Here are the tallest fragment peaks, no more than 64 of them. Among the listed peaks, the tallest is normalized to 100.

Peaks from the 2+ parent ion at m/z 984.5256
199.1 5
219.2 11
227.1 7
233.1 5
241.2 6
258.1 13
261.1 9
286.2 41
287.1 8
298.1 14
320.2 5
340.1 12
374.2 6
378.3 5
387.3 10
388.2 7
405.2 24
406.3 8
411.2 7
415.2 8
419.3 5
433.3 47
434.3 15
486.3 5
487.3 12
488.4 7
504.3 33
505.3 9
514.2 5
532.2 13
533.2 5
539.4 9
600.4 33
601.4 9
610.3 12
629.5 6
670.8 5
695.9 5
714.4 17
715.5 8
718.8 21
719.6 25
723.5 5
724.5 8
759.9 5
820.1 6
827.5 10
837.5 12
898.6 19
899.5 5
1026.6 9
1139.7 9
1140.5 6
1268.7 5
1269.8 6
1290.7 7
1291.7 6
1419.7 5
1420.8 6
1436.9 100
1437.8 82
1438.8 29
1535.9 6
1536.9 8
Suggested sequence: DGLFVPAELQALNPENLK (secure, 99%)
Molecular formula: C89H142N22O28; Theoretical neutral mass: 1967.0364 Da; Error: +0.1 ppm; Matched intensity: 63%; Bond coverage: 12 of 17; Protein: Putative aminopeptidase (Ccel_3459, B8I284); Organism: Ruminiclostridium cellulolyticum; Precursor neutral mass: 1967.037 Da
Ion assignments: 258.1 a3 | 286.2 b3 | 374.2 y3 | 405.2 a4 | 415.2 b4-H2O | 433.3 b4 | 434.3 b4 13C | 486.3 y4-NH3 | 504.3 a5 | 532.2 b5 | 533.2 b5 13C | 600.4 y5 | 629.5 b6 | 714.4 y6 | 715.5 y6 13C | 718.8 y13^2 | 827.5 y7 | 898.6 y8 | 899.5 y8 13C | 1026.6 y9 | 1139.7 y10 | 1140.5 y10 13C | 1268.7 y11 | 1419.7 y13-NH3 | 1436.9 y13 | 1437.8 y13 13C | 1535.9 y14

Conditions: Proteolytic enzyme: trypsin. Instrument: LTQ Orbitrap Elite; fragmentation: HCD. Fragment m/z values are accurate only to about 0.5.